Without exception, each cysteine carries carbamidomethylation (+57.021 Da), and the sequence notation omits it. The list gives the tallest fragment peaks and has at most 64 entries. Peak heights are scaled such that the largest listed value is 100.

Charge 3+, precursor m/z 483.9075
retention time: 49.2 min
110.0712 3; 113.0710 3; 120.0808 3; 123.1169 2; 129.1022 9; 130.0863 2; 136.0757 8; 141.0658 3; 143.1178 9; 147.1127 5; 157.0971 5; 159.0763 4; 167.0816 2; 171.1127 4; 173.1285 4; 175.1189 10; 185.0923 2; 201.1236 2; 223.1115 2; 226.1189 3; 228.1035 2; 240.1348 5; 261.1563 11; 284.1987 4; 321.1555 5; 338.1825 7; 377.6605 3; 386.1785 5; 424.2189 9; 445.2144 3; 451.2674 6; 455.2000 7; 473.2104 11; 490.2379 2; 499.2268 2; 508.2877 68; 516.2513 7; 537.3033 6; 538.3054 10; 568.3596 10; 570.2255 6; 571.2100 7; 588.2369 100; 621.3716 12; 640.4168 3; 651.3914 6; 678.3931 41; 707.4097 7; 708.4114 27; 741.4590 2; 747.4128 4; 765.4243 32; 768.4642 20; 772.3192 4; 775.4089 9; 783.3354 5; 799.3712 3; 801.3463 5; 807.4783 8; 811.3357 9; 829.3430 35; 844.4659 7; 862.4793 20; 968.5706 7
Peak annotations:
136.0757 → imm(Y)
143.1178 → internal GL-CO
157.0971 → internal PS-CO
167.0816 → internal PS-H2O
171.1127 → internal GL
175.1189 → y1
185.0923 → internal PS
228.1035 → b4-H2O(2+)
284.1987 → internal LGL
321.1555 → y2-NH3
338.1825 → y2
377.6605 → b7-H2O(2+)
386.1785 → b3
445.2144 → a4
451.2674 → y3
455.2000 → b4-H2O
473.2104 → b4
508.2877 → y4
570.2255 → b5-H2O
571.2100 → b5-NH3
588.2369 → b5
621.3716 → y5
678.3931 → y6
747.4128 → y7-H2O
765.4243 → y7
772.3192 → b7
801.3463 → a8
811.3357 → b8-H2O
829.3430 → b8
844.4659 → y8-H2O
862.4793 → y8
Plausible peptides:
  RDNSDPSGLGLYR [99%]
Precursor error: -0.1 ppm
Cleavages seen: 10 of 12
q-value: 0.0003
Precursor neutral mass: 1448.701 Da
Residues whose order the peaks leave open: R1-N3

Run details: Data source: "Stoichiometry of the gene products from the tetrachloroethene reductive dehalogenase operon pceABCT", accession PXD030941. Protein cleavage by trypsin. Data acquired on Orbitrap Exploris 480.